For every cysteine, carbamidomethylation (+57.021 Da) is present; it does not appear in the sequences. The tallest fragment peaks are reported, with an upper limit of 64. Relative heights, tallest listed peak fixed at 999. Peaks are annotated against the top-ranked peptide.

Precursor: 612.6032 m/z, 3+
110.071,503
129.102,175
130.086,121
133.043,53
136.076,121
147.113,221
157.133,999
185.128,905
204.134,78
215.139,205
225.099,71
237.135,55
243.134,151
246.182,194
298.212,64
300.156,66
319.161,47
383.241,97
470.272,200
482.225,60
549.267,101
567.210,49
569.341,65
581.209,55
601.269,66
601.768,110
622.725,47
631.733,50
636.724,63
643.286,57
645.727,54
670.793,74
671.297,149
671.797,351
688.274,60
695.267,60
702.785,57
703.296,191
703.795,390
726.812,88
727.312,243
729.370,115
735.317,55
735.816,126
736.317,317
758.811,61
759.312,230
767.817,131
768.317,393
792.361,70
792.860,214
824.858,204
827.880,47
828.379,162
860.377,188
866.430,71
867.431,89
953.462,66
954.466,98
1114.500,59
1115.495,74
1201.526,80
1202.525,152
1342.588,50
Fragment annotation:
* 110.07 = imm. H
* 129.10 = y(1)-H2O
* 130.09 = y(1)-NH3
* 133.04 = imm. C(cam)
* 136.08 = imm. Y
* 147.11 = y(1)
* 204.13 = y(2)
* 319.16 = y(3)
* 482.23 = y(4)
Peptide matches:
1. LQHHICANCGYYN(deam)GK (favoured)

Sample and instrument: Sample from Dehalobacter restrictus. Digest: trypsin. Spectra from Orbitrap Exploris 480, fragmentation method HCD.